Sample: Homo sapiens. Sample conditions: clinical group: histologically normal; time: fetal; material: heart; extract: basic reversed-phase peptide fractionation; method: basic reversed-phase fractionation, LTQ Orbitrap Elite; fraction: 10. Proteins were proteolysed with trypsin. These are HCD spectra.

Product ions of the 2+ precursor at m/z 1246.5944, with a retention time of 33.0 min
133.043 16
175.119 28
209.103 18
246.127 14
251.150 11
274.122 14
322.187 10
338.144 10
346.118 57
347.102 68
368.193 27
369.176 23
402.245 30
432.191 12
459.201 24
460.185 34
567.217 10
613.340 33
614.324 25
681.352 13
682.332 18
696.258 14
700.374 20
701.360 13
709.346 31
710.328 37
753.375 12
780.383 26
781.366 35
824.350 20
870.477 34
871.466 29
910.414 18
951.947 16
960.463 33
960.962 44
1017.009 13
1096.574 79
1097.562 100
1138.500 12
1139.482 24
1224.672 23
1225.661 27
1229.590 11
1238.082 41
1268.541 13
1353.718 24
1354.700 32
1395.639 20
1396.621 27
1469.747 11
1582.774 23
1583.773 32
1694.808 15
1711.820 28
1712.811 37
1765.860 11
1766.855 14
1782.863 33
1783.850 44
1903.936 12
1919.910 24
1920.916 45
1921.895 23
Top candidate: GQ(deam)C(cam)IIHAENDEKPEGLSPNLNR
Conf.: high
Elemental formula: C103H166N32O38S
Error: -0.8 ppm
Intensity explained: 62%
Organism: Homo sapiens
Observed mass: 2491.174 Da
Residues whose order the peaks leave open: G1-C3, N9-D10, P13-E14, G15-L16, P18-N19, L20-N21
Annotation: C(cam) immonium at 133.043, y1 at 175.119, internal-HA at 209.103, internal-C(cam)I-CO at 246.127, internal-IH at 251.150, internal-C(cam)I at 274.122, internal-IHA at 322.187, internal-HAE at 338.144, b3 at 347.102, y3 at 402.245, a4 at 432.191, b4 at 460.185, y5 at 613.340, a6 at 682.332, y6 at 700.374, b6 at 710.328, a7 at 753.375, b7 at 781.366, y8 at 870.477, b8 at 910.414, y17-NH3²⁺ at 951.947, y17²⁺ at 960.463, y17²⁺ isotope at 960.962, y18²⁺ at 1017.009, y10 at 1096.574, b10 at 1139.482, y11 at 1224.672, p-NH3²⁺ at 1238.082, y12 at 1353.718, b12 at 1396.621, y14 at 1582.774, y14 isotope at 1583.773, y15-NH3 at 1694.808, y15 at 1711.820, y15 isotope at 1712.811, y16 at 1782.863, y17 at 1919.910, y17 isotope at 1920.916